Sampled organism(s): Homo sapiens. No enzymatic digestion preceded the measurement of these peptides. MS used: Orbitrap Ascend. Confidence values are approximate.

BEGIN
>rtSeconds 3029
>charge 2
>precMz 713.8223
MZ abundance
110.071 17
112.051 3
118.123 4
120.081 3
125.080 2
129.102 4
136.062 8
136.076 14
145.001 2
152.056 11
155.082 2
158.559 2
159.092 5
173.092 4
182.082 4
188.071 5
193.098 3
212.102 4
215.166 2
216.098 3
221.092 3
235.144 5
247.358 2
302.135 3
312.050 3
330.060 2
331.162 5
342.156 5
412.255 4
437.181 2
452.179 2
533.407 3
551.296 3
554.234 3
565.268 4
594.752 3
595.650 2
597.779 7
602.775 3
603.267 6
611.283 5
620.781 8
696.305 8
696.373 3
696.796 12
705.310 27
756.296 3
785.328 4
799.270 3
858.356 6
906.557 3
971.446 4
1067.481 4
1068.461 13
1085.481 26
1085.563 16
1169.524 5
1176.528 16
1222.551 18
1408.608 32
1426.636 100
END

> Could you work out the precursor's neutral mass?
1425.630 Da, the result of (m/z minus 1.00728) times 2.

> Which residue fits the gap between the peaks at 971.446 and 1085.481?
Subtraction gives 114.035, which matches the residue mass of asparagine (N) (114.043).

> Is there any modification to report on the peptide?
None.

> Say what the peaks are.
y2 (342.156), y9 (1169.524), b7 (858.356), b8 (971.446), b9 (1085.481), b10 (1222.551), b9-H2O (1067.481), b9-NH3 (1068.461), b10-H2O²⁺ (602.775), b10-NH3²⁺ (603.267), precursor-NH3²⁺ (705.310), precursor (1426.636), H immonium (110.071), W immonium (159.092)

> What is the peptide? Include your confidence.
QEADREELNHW [secure, 99%]

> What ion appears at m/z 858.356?
Peak m/z 858.356 -> b7: the first 7 residues (QEADREE), charge 1+.

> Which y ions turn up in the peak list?
y2 and y9.